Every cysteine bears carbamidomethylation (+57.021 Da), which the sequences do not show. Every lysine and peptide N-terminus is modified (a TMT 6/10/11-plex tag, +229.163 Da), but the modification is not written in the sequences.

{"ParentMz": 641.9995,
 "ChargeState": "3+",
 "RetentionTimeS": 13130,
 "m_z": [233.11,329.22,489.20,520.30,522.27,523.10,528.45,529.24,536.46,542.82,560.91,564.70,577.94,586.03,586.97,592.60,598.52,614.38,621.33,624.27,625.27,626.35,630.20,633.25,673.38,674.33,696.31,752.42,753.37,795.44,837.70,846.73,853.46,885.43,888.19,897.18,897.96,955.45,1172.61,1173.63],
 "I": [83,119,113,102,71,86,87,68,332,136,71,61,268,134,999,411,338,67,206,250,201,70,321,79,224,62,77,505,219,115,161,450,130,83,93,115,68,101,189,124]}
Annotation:
mz,ion
233.11,y2
752.42,y7
853.46,y8
673.38,b4
885.43,b6
536.46,b7 2+
1172.61,b8
586.97,b8 2+
846.73,b13 2+
897.18,b14 2+
577.94,b8-H2O 2+
837.70,b13-H2O 2+
888.19,b14-H2O 2+
674.33,b4 iso1
753.37,y7 iso1
1173.63,b8 iso1
Peptide matches: {"EVSQPDWTPPPEVTL": 0.90}
Modifications: only the fixed ones
Calculated mass: 1922.9828 Da
Precursor error: -3.2 ppm
Explained intensity: 55%
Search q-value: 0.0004
Organism: Rattus norvegicus
Precursor neutral mass: 1922.977 Da

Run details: Sample origin: Rattus norvegicus. Sample conditions: strain: Han Wistar (RjHan:WI); time: 12 weeks on diet; diet: CDAA and CSAA animals mixed in one TMT plex. The enzyme used for digestion was trypsin. Mass spectrometer Orbitrap Fusion Lumos, fragmentation CID. Low-resolution MS/MS; allow 0.5 m/z on fragment masses.